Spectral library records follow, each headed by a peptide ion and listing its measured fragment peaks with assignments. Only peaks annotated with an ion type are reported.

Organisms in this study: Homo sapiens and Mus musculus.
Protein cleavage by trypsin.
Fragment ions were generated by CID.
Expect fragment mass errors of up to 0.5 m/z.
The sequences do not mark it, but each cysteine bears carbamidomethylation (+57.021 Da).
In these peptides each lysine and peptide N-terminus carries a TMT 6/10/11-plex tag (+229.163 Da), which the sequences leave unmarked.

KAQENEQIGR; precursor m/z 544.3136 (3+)
329.75 115 b2^2+
345.12 78 y3
458.28 327 b4^2+
473.46 240 y4
515.19 284 b5^2+
538.41 999 precursor-H2O^3+
579.81 607 b6^2+
602.30 73 y5
643.92 981 b7^2+
700.44 271 b8^2+
716.31 157 y6
717.15 70 y6 iso1
729.04 701 b9^2+
Est. probability: 99%

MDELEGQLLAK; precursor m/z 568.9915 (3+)
376.13 259 y1
377.31 54 y1 iso1
424.25 23 b5^2+
447.13 325 y2
550.94 50 y8^2+
560.09 300 y3
561.23 63 y3 iso1
573.45 113 b8^2+
629.98 999 b9^2+
665.28 599 b10^2+
673.27 21 y4
718.15 40 b4
847.14 46 b5
848.24 20 b5 iso1
1032.26 70 b7
1033.35 23 b7 iso1
Est. probability: 99%

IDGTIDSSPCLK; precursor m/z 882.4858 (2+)
315.11 142 a1
343.28 139 b1
376.20 124 y1
458.03 816 b2
459.09 320 b2 iso1
489.22 148 y2
746.28 508 y4
833.26 199 y5
834.26 124 y5 iso1
844.32 999 b6
873.64 505 precursor-H2O^2+
920.35 768 y6
1018.43 161 b8
1035.27 304 y7
1036.29 172 y7 iso1
1306.40 238 y10
Est. probability: 99%

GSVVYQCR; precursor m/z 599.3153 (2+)
318.28 71 y2-NH3
374.18 108 b2
473.25 195 b3
572.30 999 b4
573.45 370 b4 iso1
590.52 411 precursor-H2O^2+
626.25 86 y4
725.18 152 y5
735.31 263 b5
863.35 137 b6
1023.54 73 b7
Est. probability: 99%

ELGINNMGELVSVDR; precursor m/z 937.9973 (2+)
359.08 495 b1
472.31 507 b2
529.46 777 b3
530.44 272 b3 iso1
688.23 411 y6
756.55 703 b5
870.56 751 b6
874.45 679 y8
928.93 697 precursor-H2O^2+
1001.59 304 b7
1119.41 276 y10
1187.50 560 b9
1188.53 322 b9 iso1
1233.56 642 y11
1300.43 559 b10
1403.42 999 y13
1404.57 729 y13 iso1
1516.44 948 y14
1517.45 269 y14 iso1
Est. probability: 99%

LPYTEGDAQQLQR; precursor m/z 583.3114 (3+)
175.24 92 y1
303.11 188 y2
343.36 108 b1
416.13 145 y3
458.51 144 y8^2+
503.25 142 b7^2+
538.92 420 b8^2+
544.21 198 y4
545.26 71 y4 iso1
573.21 75 y10^2+
603.31 178 b3
667.07 463 b10^2+
672.38 125 y5
673.38 64 y5 iso1
704.30 81 b4
723.75 999 b11^2+
787.81 273 b12^2+
833.29 81 b5
1005.53 66 b7
1076.64 68 b8
1077.47 47 b8 iso1
Est. probability: 99%